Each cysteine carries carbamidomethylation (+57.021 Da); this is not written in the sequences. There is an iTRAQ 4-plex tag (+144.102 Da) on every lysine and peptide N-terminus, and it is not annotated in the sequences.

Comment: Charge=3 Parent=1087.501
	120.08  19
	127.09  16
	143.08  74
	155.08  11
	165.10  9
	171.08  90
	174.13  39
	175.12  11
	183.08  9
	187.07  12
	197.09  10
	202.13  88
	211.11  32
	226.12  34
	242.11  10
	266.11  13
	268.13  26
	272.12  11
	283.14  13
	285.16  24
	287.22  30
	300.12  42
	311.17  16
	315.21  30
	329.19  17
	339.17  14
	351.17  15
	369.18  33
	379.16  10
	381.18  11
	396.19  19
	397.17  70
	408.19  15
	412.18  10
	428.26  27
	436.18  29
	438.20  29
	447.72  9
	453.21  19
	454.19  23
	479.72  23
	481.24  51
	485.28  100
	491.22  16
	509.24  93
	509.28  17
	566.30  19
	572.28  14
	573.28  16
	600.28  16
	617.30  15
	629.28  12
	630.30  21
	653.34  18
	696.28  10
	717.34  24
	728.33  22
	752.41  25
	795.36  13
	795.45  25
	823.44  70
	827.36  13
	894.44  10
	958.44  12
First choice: GLP[Oxidation]GPP[Oxidation]GAP[Oxidation]GPQGFQGP[Oxidation]PGEP[Oxidation]GEP[Oxidation]GASGPM[Oxidation]GPR [unlikely]; else GLP[Oxidation]GP[Oxidation]PGAP[Oxidation]GPQGFQGPP[Oxidation]GEP[Oxidation]GEP[Oxidation]GASGPM[Oxidation]GPR [unlikely]
Precursor neutral mass: 3259.481 Da
Fragment assignments (first sequence): 120.08 = imm. F, 165.10 = y3++, 174.13 = a1, 175.12 = y1, 202.13 = b1, 242.11 = int(P[Oxidation]GA), 268.13 = int(P[Oxidation]GP), 283.14 = int(GPQ), 287.22 = a2, 300.12 = int(GEP[Oxidation]), 315.21 = b2, 329.19 = y3, 339.17 = int(PP[Oxidation]GA), 381.18 = int(P[Oxidation]GPP[Oxidation]), 396.19 = int(P[Oxidation]GPQ), 397.17 = int(P[Oxidation]PGE), 412.18 = int(P[Oxidation]GAP[Oxidation]G), 428.26 = b3, 438.20 = int(P[Oxidation]GPP[Oxidation]G), 447.72 = y10-CH4SO++, 453.21 = int(P[Oxidation]GPQG), 454.19 = int(PGEP[Oxidation]G), 479.72 = y10++, 485.28 = b4, 509.24 = int(P[Oxidation]GPP[Oxidation]GA), 509.28 = y5-CH4SO, 566.30 = y6-CH4SO, 573.28 = y5, 600.28 = int(P[Oxidation]GPQGF), 629.28 = y13++, 630.30 = y6, 653.34 = y7-CH4SO, 717.34 = y7, 752.41 = b7, 795.36 = y17-CH4SO++, 795.45 = a8, 823.44 = b8, 827.36 = y17++, 894.44 = y10-CH4SO, 958.44 = y10

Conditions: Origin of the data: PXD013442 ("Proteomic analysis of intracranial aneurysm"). Derived from Homo sapiens. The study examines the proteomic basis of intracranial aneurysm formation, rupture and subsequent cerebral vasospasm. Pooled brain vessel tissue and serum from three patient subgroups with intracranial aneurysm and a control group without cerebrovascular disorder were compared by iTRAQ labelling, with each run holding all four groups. Experimental condition: material: brain vessel tissue; groups in itraq mix: control and three intracranial aneurysm subgroups (pooled). Digestion was done with trypsin. Fragmentation by HCD; spectra measured on LTQ Orbitrap.